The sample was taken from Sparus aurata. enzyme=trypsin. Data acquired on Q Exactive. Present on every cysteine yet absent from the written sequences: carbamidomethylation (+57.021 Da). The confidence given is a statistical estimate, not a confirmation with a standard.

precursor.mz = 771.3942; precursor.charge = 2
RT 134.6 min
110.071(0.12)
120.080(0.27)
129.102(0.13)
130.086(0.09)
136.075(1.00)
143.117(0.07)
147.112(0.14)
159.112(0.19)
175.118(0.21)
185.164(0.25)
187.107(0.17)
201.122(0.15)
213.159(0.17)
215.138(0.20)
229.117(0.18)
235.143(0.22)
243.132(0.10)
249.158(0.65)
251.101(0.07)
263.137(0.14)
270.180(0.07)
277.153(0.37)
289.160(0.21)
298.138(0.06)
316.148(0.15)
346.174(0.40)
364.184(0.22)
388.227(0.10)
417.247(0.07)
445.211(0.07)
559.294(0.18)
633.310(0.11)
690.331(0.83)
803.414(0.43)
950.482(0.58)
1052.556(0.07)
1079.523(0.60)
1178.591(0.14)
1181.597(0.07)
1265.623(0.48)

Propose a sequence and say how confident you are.
LYSVEFLGNMVGGR [very high, 99%]

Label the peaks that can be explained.
175.118 (y1), 289.160 (y3), 388.227 (y4), 633.310 (y6), 690.331 (y7), 803.414 (y8), 950.482 (y9), 1079.523 (y10), 1178.591 (y11), 1265.623 (y12), 277.153 (b2), 364.184 (b3), 346.174 (b3-H2O), 249.158 (a2), 159.112 (int(SV-CO)), 187.107 (int(SV)), 201.122 (int(VE-CO)), 229.117 (int(VE)), 251.101 (int(YS)), 298.138 (int(SVE-H2O)), 316.148 (int(SVE)), 120.080 (immonium F), 136.075 (immonium Y)